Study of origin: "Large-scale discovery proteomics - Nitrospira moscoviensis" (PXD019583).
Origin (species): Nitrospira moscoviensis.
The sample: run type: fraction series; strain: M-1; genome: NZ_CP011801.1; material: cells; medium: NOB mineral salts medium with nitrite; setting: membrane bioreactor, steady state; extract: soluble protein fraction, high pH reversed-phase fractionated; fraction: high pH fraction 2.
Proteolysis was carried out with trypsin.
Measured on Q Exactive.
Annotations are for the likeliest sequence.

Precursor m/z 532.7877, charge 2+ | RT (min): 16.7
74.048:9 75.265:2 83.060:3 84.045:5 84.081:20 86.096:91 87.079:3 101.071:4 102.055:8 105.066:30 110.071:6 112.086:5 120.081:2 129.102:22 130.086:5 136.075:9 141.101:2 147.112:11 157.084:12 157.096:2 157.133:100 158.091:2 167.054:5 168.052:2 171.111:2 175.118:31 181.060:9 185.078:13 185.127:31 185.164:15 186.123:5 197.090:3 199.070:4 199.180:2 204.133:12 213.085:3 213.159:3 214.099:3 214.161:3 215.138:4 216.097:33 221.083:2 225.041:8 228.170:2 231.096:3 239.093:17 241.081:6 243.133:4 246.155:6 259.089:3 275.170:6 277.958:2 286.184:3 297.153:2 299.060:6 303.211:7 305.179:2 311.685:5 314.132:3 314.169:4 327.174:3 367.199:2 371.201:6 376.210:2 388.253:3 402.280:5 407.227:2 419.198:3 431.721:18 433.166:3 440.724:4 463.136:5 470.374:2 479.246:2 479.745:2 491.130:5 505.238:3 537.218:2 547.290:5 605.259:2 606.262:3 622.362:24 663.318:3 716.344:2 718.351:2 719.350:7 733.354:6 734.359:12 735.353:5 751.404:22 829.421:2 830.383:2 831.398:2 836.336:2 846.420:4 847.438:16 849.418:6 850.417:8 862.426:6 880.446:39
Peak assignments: 175.118 [y(1)]; 303.211 [y(2)]; 402.280 [y(3)]; 622.362 [y(5)]; 311.685 [y(5)^2+]; 751.404 [y(6)]; 376.210 [y(6)^2+]; 880.446 [y(7)]; 440.724 [y(7)^2+]; 185.127 [b(2)]; 314.169 [b(3)]; 158.091 [y(1)-NH3]; 286.184 [y(2)-NH3]; 367.199 [y(6)-H2O^2+]; 431.721 [y(7)-H2O^2+]; 157.133 [a(2)]; 215.138 [internal-IE-CO]; 228.170 [internal-VK]; 231.096 [internal-EE-CO]; 241.081 [internal-EE-H2O]; 243.133 [internal-IE]; 259.089 [internal-EE]; 84.045 [Imm-E-H2O]; 84.081 [Imm-K-NH3]; 86.096 [Imm-L/I]; 102.055 [Imm-E]; 112.086 [Imm-R-NH3]; 136.075 [Imm-Y]
Best hit: AIEEGYVKR
Probability: 0.99
Modifications: none
Error: -5.0 ppm
Bonds covered: 6 of 8
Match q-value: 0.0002
Protein: Putative helicase (NITMOv2_3787, A0A0K2GGT4)
Taxon: Nitrospira moscoviensis
Residues the ladder does not order: A1-I2, G5-Y6